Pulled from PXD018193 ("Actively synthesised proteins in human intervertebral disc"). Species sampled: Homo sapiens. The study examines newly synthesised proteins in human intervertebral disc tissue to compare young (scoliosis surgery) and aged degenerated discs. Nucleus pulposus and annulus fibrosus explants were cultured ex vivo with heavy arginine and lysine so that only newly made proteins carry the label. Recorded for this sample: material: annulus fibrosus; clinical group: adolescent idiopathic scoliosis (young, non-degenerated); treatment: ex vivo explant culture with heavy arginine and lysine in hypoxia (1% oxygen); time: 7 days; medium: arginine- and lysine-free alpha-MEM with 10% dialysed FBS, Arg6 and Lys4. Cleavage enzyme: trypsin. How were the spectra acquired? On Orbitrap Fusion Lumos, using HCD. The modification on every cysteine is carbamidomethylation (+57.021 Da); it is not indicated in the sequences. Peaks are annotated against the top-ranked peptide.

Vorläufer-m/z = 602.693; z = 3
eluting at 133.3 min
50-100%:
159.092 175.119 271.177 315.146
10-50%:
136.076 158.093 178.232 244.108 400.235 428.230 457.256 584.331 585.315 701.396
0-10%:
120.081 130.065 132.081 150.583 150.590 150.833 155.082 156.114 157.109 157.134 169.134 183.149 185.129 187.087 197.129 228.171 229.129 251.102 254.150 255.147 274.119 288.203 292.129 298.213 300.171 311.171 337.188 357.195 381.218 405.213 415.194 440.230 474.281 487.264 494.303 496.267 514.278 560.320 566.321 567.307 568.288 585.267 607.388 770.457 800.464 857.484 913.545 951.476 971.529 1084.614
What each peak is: immonium Y 136.08; b(2) 185.13; a(2) 157.13; y(4) 494.30; y(5) 607.39; y(8) 971.53; y(7) 857.48; y(6) 770.46; b(3) 298.21; y(3) 381.22; y(9) 1084.61
Ranked matches: {"ALLVEPVINSYLLAER(+6.02)": "very likely, 85%", "something else": "long shot, 15%"}
Modified residues: a heavy SILAC label on R16 | Calculated monoisotopic mass: 1805.0394 Da | Matched intensity: 8% | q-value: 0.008 | Source protein: Protein-glutamine gamma-glutamyltransferase 2 (TGM2, P21980) | Position in protein: 565-580